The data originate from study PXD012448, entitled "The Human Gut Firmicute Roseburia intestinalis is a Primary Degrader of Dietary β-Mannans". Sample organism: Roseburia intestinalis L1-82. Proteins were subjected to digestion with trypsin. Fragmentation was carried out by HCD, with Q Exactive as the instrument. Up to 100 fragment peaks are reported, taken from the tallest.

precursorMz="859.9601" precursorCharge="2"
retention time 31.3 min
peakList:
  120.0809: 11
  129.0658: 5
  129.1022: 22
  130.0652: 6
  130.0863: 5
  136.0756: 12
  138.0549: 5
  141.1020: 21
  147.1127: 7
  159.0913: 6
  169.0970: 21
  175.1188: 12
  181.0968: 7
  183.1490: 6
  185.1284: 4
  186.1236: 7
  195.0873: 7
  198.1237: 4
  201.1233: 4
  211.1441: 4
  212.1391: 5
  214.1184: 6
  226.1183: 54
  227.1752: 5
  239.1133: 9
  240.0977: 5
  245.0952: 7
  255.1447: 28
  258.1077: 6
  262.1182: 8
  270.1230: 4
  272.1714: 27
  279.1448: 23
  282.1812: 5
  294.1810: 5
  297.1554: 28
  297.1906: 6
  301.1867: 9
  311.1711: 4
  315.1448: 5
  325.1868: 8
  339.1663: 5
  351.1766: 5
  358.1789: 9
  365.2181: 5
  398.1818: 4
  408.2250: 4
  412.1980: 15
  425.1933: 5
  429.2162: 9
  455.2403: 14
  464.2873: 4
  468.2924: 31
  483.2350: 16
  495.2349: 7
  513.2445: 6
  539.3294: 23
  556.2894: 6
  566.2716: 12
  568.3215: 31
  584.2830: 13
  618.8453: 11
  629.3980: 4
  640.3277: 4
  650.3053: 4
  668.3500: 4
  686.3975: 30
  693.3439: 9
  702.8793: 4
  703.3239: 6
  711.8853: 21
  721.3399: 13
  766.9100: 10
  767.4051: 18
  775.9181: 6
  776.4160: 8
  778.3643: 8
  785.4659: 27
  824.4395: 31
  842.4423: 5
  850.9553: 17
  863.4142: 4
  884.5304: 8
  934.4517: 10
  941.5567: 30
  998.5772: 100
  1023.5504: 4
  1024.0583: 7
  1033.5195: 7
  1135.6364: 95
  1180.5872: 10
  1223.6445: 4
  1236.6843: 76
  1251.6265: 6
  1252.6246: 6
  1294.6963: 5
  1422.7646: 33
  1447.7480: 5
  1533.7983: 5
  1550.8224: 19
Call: APQWTHGGVVFAPVPR
ID confidence: very strong
Other candidates: nothing close
PTMs: none
Formula: C81H119N23O19
Precursor error: +0.2 ppm
Intensity explained: 81%
Source protein: Large ribosomal subunit protein uL4 (rplD, C7GD04)
Position in protein: 80-95
Precursor neutral mass: 1717.906 Da
Order not shown by the fragments: P13-V14
What each peak is:
y10	998.5772
y11	1135.6364
y12	1236.6843
internal PQ	226.1183
y13	1422.7646
y4	468.2924
y11^2	568.3215
y15^2	824.4395
y9	941.5567
y6	686.3975
y2-NH3	255.1447
b3	297.1554
y2	272.1714
y7	785.4659
b3-H2O	279.1448
y5	539.3294
y13^2	711.8853
a2	141.1020
b2	169.0970
y14	1550.8224
y14-NH3^2	767.4051
precursor-H2O^2	850.9553
b4	483.2350
internal PQW	412.1980
a4	455.2403
b5	584.2830
b6	721.3399
b5-H2O	566.2716
y1	175.1188
imm(F)	120.0809
y12^2	618.8453
y14-H2O^2	766.9100
b9	934.4517
b11	1180.5872
internal TH	239.1133
a6	693.3439
b7	778.3643
y14^2 13C	776.4160
y8	884.5304
internal HG	195.0873
b10	1033.5195
b12 13C	1252.6246
internal GGV	214.1184
b12	1251.6265
internal PQWT	513.2445
a5	556.2894
imm(W)	159.0913
b6-H2O	703.3239
y14^2	775.9181
internal QW	315.1448
b14	1447.7480
y14-NH3	1533.7983
internal HGGV	351.1766
internal APVP	365.2181
internal PVP	294.1810
internal WTH	425.1933
y13-H2O^2	702.8793
internal PQWTH	650.3053
internal PQ-CO	198.1237